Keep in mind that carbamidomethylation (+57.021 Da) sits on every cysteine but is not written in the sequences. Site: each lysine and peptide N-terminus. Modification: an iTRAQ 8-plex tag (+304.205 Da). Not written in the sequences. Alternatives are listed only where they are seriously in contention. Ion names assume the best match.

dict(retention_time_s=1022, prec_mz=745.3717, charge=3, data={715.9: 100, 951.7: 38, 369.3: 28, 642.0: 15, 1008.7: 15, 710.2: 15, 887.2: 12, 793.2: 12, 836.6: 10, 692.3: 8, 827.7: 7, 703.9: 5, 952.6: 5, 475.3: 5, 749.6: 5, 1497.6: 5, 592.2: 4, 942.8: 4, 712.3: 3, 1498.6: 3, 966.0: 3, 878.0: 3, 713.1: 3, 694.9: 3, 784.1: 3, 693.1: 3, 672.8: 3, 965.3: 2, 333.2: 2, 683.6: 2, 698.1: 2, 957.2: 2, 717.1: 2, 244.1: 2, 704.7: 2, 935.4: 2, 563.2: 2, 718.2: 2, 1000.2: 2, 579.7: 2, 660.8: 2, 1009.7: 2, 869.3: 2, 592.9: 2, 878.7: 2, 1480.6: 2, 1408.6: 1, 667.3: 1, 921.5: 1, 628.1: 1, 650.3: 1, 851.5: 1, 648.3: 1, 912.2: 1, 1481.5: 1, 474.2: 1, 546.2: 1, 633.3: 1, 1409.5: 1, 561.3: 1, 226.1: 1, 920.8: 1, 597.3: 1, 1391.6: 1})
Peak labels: {"y3 +NEA": 333.2, "y14": 1497.6, "b1^2 +K": 369.3, "b3^2 +PD": 475.3, "b5^2 +SM[+15.9949]": 592.2, "b6^2 +V": 642.0, "b8^2 +TN": 749.6, "b9^2 +S": 793.2, "b10^2 +S": 836.6, "b11^2 +T": 887.2, "b12^2 +E": 951.7, "b13^2 +N": 1008.7, "b14^3 +E": 715.9, "b7-H2O^2": 683.6, "b9-H2O^2": 784.1, "b11-H2O^2": 878.0, "y14 isotope": 1498.6}
Candidate: KPDSM[+15.9949]VTNSSTENEA
Reliability: secure
Could also be: none in contention
PTMs: oxidation on M5
Monoisotopic mass: 2233.0994 Da

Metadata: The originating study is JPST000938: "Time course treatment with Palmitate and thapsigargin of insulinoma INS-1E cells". The biological source of the sample is Rattus rattus. Experimental condition: material: INS-1E insulinoma cells; strain: INS-1E. Digestion enzyme: trypsin. Spectra were recorded on LTQ Orbitrap Velos using CID fragmentation. Fragment masses are of low resolution, good to about 0.5 m/z.